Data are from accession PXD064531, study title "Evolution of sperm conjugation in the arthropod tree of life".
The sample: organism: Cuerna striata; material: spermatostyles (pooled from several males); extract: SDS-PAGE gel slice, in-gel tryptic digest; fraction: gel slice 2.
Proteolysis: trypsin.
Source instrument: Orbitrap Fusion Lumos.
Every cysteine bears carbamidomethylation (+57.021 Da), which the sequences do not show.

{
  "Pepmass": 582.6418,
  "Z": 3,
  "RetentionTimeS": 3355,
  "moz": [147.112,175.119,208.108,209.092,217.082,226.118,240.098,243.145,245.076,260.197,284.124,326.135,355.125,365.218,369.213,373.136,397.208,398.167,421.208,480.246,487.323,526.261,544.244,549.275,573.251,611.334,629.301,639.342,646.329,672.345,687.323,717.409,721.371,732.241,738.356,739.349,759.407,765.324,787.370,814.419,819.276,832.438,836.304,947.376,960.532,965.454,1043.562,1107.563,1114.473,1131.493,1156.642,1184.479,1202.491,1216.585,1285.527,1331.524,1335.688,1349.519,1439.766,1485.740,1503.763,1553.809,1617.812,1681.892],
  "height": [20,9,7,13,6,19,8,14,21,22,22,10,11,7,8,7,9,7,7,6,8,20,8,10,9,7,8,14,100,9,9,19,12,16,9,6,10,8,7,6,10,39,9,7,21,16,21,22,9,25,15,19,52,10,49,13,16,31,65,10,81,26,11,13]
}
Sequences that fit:
1) KNPADIM(ox)KDTENILK, probability 99%
Elemental formula: C74H128N20O26S | Calculated monoisotopic mass: 1744.9029 Da | Observed mass: 1744.904 Da | Order not shown by the fragments: P3-A4, T10-E11
Peak assignments: 147.112 y1; 226.118 b2-17; 243.145 b2; 260.197 y2; 284.124 internal PAD; 397.208 internal PADI; 398.167 internal NPAD; 487.323 y4; 526.261 b5; 544.244 internal PADIM(ox); 639.342 b6; 687.323 b12(2+); 717.409 y6; 832.438 y7; 960.532 y8; 1107.563 y9; 1335.688 y11; 1439.766 y13-64; 1503.763 y13; 1553.809 y14-64; 1617.812 y14
Probable co-eluting peptide: RDDDDDSKPTGM(ox)M(ox)ALPSWTR [z=4] - 175.119 y1; 549.275 y4; 646.329 y5; 732.241 b6; 819.276 b7; 1202.491 b11; 1349.519 b12